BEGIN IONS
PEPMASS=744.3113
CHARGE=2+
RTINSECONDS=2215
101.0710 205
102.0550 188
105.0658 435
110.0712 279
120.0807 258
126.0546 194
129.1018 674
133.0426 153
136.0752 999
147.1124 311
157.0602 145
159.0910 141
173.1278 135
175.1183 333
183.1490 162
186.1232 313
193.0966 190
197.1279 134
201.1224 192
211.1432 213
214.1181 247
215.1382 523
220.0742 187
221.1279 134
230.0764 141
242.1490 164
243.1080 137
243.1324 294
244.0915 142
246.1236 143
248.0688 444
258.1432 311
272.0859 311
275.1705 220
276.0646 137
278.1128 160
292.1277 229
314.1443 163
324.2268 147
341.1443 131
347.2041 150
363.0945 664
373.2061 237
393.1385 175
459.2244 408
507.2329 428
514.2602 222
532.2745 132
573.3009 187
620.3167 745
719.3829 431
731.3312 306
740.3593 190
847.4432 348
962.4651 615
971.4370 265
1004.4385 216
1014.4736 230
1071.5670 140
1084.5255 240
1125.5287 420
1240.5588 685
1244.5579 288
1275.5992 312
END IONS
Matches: {"SC(cam)DYDQVLC(cam)TAR": 0.99}
Molecular formula: C59H94N18O23S2
Monoisotopic mass: 1486.6181 Da
Explained intensity: 38%
Protein: Alpha-adducin-like (LOC116291292, A0A6P8HNR1)
Measured neutral mass: 1486.608 Da
Peptide ends: one end was not made by the enzyme
Fragment annotation: 101.07 [imm Q] | 133.04 [imm C(cam)] | 136.08 [imm Y] | 175.12 [y1] | 220.07 [a2] | 248.07 [b2] | 347.20 [y3] | 363.09 [b3] | 507.23 [y4] | 620.32 [y5] | 719.38 [y6] | 847.44 [y7] | 962.47 [y8] | 1125.53 [y9] | 1240.56 [y10]

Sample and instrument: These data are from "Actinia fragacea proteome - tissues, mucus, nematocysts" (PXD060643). The sample was obtained from Actinia fragacea. Experimental condition: extract: SDT buffer protein extract, trypsin digest. Digestion protease: trypsin. The peptide ions were fragmented by HCD; the mass spectrometer was Q Exactive HF.